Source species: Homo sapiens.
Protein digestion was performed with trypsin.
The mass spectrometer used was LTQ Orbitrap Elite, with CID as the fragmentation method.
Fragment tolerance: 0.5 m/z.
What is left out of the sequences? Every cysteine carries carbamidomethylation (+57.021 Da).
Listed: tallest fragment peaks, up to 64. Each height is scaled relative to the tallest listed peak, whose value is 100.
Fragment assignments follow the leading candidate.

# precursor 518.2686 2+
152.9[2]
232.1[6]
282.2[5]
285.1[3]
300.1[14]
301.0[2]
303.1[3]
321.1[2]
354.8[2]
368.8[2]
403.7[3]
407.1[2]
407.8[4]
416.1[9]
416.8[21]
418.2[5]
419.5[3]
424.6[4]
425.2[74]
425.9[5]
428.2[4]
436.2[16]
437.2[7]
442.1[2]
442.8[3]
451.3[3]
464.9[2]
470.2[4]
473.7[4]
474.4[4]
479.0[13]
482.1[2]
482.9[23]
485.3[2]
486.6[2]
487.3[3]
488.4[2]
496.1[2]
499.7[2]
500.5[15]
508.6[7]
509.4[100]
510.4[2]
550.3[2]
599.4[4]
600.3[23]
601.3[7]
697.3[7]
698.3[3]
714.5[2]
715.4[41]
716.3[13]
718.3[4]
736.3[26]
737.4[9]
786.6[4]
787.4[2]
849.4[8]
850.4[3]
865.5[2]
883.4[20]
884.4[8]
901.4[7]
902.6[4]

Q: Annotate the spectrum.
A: y2-H2O at 282.2, y2 at 300.1, b3 at 321.1, b4-H2O at 418.2, y6^2+ at 425.2, b4 at 436.2, y3 at 437.2, y7^2+ at 482.9, precursor-H2O^2+ at 509.4, b5 at 599.4, y4 at 600.3, y4 isotope at 601.3, y5-H2O at 697.3, y5 at 715.4, y5 isotope at 716.3, b6-H2O at 718.3, b6 at 736.3, b6 isotope at 737.4, y6 at 849.4, y6 isotope at 850.4, b7 at 883.4, b7 isotope at 884.4

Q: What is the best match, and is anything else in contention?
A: ADK(+6)DYHFK(+6) - 99%

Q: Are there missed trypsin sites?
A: None present.

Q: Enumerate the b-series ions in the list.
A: b3, b4, b5, b6 and b7.

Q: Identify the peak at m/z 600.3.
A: Peak at m/z 600.3, assigned y4: the last 4 residues (YHFK), charge 1+.

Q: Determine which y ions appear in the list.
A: y2, y3, y4, y5, y6 and y7.